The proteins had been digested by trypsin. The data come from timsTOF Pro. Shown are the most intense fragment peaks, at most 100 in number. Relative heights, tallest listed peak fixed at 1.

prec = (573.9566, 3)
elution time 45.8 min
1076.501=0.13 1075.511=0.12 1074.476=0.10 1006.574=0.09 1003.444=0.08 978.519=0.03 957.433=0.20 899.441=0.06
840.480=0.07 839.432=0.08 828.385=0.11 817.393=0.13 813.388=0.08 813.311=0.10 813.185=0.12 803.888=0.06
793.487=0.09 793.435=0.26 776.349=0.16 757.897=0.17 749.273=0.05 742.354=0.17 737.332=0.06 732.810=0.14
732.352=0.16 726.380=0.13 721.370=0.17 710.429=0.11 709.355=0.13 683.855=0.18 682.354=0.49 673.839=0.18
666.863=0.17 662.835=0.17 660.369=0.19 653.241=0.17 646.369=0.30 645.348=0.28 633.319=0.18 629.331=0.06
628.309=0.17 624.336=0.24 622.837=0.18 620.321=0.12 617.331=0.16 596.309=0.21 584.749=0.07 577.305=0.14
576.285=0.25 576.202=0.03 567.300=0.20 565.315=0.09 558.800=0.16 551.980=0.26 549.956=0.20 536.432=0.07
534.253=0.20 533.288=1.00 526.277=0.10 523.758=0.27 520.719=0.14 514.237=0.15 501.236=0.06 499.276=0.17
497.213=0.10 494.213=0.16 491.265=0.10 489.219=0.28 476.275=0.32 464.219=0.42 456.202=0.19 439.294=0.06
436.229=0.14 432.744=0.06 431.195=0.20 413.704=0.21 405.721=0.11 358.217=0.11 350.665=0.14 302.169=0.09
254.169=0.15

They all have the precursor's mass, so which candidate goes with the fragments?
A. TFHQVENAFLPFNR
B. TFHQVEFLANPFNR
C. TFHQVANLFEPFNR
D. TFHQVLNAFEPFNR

Answer: A
How many b and y ions does each candidate match? 9 for A, 5 for B, 3 for C and 4 for D.

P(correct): 0.99
Identified fragments: 533.29: y4, 464.22: b8 2+, 646.37: y5, 793.44: y6, 742.35: b6, 514.24: b4, 436.23: y3, 497.21: b4-NH3, 432.74: y7 2+, 629.33: y5-NH3, 978.52: y8